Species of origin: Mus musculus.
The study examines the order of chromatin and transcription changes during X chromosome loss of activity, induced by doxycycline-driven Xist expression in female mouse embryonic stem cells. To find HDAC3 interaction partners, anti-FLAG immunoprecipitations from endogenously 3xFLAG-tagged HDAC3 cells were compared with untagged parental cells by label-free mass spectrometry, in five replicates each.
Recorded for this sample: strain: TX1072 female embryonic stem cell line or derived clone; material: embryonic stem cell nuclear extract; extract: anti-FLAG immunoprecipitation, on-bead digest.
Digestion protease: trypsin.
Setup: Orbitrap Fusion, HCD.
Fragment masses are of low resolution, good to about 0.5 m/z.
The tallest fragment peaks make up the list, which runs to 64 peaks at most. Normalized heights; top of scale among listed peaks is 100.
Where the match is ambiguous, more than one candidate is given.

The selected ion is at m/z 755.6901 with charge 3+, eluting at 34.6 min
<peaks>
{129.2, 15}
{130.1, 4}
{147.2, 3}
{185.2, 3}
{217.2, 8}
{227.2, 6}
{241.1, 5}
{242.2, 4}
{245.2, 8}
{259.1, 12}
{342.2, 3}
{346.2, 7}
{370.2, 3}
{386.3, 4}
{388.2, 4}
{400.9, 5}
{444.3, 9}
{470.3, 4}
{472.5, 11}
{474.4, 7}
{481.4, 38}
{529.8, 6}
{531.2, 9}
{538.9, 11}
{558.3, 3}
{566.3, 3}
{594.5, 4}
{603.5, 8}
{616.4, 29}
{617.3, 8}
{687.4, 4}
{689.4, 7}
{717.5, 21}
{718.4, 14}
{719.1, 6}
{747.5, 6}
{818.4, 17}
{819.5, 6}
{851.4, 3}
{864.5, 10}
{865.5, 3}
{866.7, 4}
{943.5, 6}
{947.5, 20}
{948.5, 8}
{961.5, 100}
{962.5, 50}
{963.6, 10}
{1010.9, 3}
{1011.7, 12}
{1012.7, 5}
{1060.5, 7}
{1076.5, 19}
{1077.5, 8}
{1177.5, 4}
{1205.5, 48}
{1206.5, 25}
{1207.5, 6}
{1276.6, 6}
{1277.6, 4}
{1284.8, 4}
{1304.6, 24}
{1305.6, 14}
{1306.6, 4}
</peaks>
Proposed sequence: RSSISGTEEEEVPFTPDEQK - confident, 99%
Modifications: none
Elemental formula: C95H149N25O39
Mass error: +1.8 ppm
Share of listed intensity explained: 76%
Backbone bonds with an ion: 12 of 19
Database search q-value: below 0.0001
Peak assignments: a1 or y1-H2O = 129.2; y1 = 147.2; b2-NH3 = 227.2; y3-H2O = 386.3; b4 = 444.3; b9^2 = 474.4; y8^2 = 481.4; b10-H2O^2 = 529.8; y9^2 or b5 = 531.2; b10^2 = 538.9; b11^2 = 603.5; y5 = 616.4; y5+i = 617.3; b7 = 689.4; y6 = 717.5; b8 = 818.4; b8+i = 819.5; y7 = 864.5; y7+i = 865.5; y8-H2O = 943.5; b9 = 947.5; b9+i = 948.5; y8 = 961.5; y8+i = 962.5; y18^2 = 1011.7; y9 = 1060.5; b10 = 1076.5; b10+i = 1077.5; b11 = 1205.5; b11+i = 1206.5; b12 = 1304.6; b12+i = 1305.6